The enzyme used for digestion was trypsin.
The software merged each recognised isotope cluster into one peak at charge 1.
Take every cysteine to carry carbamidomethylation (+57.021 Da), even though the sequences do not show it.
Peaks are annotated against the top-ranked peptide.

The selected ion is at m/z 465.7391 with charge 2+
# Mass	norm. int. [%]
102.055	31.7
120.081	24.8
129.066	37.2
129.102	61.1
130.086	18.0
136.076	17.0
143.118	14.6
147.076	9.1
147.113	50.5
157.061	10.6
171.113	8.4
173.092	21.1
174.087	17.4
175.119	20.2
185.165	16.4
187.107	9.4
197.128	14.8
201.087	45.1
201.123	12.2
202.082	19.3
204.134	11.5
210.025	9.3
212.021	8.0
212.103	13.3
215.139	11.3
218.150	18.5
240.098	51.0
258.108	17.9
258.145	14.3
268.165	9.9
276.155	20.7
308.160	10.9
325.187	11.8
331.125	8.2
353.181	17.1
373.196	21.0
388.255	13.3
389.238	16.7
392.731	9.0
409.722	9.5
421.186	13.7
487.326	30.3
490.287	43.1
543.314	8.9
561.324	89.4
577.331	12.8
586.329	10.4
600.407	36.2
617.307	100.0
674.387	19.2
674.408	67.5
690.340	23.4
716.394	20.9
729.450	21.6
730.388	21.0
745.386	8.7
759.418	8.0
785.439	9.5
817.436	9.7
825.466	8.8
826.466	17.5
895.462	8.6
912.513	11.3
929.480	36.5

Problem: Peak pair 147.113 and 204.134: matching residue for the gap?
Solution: The interval measures 57.021 and matches glycine (G), residue mass 57.021.

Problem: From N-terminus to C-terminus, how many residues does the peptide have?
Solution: 9 residues.

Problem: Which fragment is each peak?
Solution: 147.113: y1 +K, 204.134: y2 +G, 421.186: y4 +GC, 617.307: y6 +PV, 730.388: y7 +L, 201.087: b2 +AE, 129.102: y1-H2O, 130.086: y1-NH3, 187.107: y2-NH3, 173.092: a2, 102.055: imm. E

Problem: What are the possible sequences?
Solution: AELPVGCGK
Probability: 98%